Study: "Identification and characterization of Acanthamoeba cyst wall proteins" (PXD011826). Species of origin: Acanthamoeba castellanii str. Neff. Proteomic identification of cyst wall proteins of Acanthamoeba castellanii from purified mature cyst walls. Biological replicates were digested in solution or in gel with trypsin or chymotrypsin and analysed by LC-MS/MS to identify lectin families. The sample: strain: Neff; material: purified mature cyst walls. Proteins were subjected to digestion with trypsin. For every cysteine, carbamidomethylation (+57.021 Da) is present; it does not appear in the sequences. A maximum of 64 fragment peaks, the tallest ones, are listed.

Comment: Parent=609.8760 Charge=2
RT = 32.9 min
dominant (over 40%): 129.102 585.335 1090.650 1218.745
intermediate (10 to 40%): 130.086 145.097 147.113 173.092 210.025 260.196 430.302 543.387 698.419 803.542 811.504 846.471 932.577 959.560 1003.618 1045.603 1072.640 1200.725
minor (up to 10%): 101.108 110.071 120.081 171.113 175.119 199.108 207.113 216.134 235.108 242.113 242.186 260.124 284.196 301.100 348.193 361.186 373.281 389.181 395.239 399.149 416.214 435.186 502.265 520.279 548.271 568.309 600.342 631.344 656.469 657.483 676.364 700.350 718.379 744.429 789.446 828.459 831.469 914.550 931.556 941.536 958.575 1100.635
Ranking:
- KSAEFILGLLK (firm)
Modifications: none | Formula: C58H99N13O15 | Precursor error: -0.7 ppm | Share of listed intensity explained: 60% | Backbone bonds with an ion: 10 of 10 | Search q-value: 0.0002 | Order taken from the database: none
Peak annotations: 101.108 [a1], 120.081 [imm. F], 129.102 [y1-H2O], 130.086 [y1-NH3], 147.113 [y1], 171.113 [int. LG], 199.108 [b2-NH3], 216.134 [b2], 242.186 [y2-H2O], 260.196 [y2], 284.196 [int. ILG], 373.281 [y3], 416.214 [b4], 430.302 [y4], 435.186 [int. SAEF], 543.387 [y5], 656.469 [y6], 676.364 [b6], 789.446 [b7], 803.542 [y7], 828.459 [b8-H2O], 846.471 [b8], 931.556 [a9], 932.577 [y8], 959.560 [b9], 1003.618 [y9], 1072.640 [b10], 1090.650 [y10], 1218.745 [prec]
Looks chimeric with: TASFLIPALER (2+, m/z 609.35): 173.092 [b2], 175.119 [y1], 260.124 [b3], 520.279 [b5], 585.335 [y5], 698.419 [y6], 811.504 [y7], 958.575 [y8], 1045.603 [y9]